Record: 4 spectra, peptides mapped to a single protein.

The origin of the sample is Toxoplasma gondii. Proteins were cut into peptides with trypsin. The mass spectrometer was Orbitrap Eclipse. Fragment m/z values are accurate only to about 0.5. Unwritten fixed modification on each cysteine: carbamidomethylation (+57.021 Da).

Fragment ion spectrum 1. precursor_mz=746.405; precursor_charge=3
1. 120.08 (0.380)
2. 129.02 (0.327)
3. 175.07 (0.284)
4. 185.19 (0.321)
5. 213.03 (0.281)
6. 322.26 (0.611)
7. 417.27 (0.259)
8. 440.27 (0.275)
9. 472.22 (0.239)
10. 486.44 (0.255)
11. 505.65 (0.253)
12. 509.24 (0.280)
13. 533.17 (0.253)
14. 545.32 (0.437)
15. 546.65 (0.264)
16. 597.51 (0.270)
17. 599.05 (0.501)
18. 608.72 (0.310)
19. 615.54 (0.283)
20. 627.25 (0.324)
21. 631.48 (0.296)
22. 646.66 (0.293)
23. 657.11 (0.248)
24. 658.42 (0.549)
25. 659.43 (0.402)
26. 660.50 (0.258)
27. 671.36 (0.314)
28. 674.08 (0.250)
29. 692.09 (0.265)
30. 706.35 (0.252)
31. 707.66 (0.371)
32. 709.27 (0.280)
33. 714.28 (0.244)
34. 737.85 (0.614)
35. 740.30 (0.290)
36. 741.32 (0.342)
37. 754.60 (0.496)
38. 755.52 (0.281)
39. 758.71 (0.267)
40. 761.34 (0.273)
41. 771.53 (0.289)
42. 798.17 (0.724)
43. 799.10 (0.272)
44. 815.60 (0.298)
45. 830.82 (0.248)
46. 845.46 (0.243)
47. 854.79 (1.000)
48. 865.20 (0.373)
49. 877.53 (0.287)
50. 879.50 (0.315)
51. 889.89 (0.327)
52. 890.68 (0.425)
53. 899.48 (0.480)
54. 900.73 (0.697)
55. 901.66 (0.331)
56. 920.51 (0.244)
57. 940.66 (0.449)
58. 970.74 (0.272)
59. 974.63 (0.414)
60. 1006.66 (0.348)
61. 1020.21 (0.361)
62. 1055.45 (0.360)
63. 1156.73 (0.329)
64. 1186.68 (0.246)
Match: AQTHALSSTLADAAQILQNRK
Chance of being right: 99%
Alternatives: none found
Fragment assignments: 417.27 = y3+, 545.32 = y4+, 658.42 = y5+, 771.53 = y6+, 899.48 = y7+, 970.74 = y8+, 1156.73 = y10+, 671.36 = y12++, 865.20 = y16++, 900.73 = y17++, 646.66 = y18+++, 509.24 = b5+, 709.27 = b7+, 505.65 = b10++, 599.05 = b12++, 129.02 = y1-H2O+

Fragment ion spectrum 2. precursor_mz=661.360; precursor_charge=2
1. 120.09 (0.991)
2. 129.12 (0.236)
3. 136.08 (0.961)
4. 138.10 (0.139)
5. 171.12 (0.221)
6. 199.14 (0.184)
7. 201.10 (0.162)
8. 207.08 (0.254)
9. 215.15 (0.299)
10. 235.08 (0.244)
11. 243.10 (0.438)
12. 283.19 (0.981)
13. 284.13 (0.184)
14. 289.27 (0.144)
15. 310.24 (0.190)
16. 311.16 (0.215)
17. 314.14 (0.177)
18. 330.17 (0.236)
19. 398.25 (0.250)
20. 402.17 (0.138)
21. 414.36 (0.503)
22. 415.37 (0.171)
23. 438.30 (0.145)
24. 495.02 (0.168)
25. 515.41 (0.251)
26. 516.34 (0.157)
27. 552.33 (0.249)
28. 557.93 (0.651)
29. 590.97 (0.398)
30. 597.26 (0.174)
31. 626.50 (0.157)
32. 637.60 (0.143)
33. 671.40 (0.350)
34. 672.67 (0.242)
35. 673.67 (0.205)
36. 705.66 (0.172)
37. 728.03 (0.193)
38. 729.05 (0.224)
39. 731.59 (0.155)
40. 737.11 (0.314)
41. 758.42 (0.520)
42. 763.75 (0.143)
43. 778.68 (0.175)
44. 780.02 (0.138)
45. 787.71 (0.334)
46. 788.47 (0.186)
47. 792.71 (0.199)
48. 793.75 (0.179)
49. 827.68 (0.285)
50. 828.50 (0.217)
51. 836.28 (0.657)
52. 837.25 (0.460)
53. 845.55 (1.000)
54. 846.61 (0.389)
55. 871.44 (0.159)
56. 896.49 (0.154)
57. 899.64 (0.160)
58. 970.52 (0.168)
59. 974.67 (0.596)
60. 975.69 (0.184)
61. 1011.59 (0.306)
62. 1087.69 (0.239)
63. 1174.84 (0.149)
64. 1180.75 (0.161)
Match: FSLESSGVLLNR
Chance of being right: 99%
Alternatives: none found
Fragment assignments: 289.27 = y2+, 402.17 = y3+, 515.41 = y4+, 671.40 = y6+, 758.42 = y7+, 845.55 = y8+, 974.67 = y9+, 1087.69 = y10+, 235.08 = b2+, 330.17 = b3-H2O+, 207.08 = a2+, 846.61 = y8+ 13C, 975.69 = y9+ 13C

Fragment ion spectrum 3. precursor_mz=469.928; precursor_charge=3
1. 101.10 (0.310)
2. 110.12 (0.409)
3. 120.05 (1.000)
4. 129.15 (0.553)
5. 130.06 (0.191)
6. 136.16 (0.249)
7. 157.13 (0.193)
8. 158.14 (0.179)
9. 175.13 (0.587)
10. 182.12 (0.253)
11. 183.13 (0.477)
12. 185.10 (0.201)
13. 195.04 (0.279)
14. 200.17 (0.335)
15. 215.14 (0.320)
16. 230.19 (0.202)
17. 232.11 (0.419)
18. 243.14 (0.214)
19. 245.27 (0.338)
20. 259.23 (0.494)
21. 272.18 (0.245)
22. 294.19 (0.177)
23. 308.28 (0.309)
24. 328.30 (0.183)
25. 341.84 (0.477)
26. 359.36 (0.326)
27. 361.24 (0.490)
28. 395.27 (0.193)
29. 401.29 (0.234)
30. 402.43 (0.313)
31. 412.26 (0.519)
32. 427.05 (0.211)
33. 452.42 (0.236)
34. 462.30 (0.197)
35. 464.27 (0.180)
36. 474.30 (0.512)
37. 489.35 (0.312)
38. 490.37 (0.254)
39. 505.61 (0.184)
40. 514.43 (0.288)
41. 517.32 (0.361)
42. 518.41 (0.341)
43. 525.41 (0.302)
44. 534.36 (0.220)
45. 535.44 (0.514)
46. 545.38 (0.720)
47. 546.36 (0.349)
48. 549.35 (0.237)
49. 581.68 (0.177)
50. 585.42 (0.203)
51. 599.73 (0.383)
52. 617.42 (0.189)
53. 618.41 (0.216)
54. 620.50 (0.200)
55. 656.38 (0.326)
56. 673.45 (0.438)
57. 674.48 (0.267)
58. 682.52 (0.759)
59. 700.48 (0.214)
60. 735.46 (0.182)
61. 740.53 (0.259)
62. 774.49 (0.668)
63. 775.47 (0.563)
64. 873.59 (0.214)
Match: QVLGHVTQALEGR
Chance of being right: 99%
Alternatives: none found
Fragment assignments: 175.13 = y1+, 232.11 = y2+, 361.24 = y3+, 474.30 = y4+, 545.38 = y5+, 673.45 = y6+, 774.49 = y7+, 873.59 = y8+, 534.36 = y10++, 535.44 = b5+, 735.46 = b7+, 157.13 = y1-H2O+, 328.30 = y6-H2O++, 517.32 = b5-H2O+, 101.10 = a1+, 200.17 = a2+, 617.42 = b12++ or b6-NH3+, 464.27 = precursor-H2O+++, 110.12 = immonium H, 546.36 = y5+ 13C

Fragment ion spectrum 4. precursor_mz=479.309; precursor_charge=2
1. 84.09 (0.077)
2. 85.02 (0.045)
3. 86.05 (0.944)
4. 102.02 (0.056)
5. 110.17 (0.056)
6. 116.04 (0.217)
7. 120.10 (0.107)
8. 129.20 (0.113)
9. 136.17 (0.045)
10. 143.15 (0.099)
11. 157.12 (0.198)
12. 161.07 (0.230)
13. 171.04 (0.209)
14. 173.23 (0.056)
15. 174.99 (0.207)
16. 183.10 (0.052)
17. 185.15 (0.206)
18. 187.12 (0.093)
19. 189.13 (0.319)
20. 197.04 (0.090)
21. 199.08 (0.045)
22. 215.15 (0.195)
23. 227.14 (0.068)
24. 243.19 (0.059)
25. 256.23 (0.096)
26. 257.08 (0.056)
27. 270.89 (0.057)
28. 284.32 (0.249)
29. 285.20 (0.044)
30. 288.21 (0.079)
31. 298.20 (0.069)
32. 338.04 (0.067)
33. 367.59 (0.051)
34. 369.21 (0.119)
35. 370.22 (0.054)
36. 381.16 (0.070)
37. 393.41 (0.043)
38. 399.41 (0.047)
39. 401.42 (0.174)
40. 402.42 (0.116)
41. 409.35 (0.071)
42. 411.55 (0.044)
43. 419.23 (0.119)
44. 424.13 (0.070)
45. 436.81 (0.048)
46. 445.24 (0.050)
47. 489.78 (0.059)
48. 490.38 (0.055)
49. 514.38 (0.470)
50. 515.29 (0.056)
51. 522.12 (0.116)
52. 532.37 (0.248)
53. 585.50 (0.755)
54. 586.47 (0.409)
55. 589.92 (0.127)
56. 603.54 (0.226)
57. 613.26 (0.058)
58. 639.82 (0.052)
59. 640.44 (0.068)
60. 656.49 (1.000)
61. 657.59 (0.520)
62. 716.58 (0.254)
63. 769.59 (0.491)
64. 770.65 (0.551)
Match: STLAALLLR
Chance of being right: 99%
Alternatives: none found
Fragment assignments: 288.21 = y2+, 401.42 = y3+, 514.38 = y4+, 585.50 = y5+, 656.49 = y6+, 769.59 = y7+, 189.13 = b2+, 157.12 = y1-H2O+, 171.04 = b2-H2O+, 161.07 = a2+, 86.05 = immonium L/I, 515.29 = y4+ 13C, 657.59 = y6+ 13C

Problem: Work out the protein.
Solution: ABC transporter transmembrane region domain-containing protein (TGME49_263740, S8GDA4).

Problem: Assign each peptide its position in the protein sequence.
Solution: FSLESSGVLLNR (452-463), AQTHALSSTLADAAQILQNRK (531-551), STLAALLLR (768-776), QVLGHVTQALEGR (939-951).

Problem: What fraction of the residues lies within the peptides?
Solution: Out of 1005 residues, 55; that is 5%.